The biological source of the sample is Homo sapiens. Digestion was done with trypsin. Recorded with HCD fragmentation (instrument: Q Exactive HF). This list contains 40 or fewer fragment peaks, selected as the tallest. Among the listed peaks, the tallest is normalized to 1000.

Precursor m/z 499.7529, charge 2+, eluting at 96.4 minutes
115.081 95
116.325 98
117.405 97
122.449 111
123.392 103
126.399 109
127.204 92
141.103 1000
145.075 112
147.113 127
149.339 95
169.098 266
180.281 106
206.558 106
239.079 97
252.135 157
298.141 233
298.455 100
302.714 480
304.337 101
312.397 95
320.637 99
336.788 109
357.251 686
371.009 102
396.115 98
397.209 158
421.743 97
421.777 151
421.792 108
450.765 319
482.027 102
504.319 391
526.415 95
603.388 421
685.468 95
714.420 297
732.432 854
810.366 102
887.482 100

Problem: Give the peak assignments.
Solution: 147.113: y1 | 357.251: y3 | 504.319: y4 | 603.388: y5 | 732.432: y6 | 396.115: b3 | 714.420: y6-H2O | 169.098: b2-H3PO4 | 298.141: b3-H3PO4 | 397.209: b4-H3PO4 | 239.079: a2 | 450.765: prec-H3PO4++

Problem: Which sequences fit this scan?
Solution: S[Phospho]VEVFPLK
Probability correct: 99%

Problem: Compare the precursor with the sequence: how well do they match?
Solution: +2.7 ppm, based on a calculated m/z of 499.7516.

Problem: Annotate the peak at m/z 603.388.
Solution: That's y5 at m/z 603.388, in other words the last 5 residues (VFPLK), charge 1+.

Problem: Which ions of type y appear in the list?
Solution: y1, y3, y4, y5 and y6.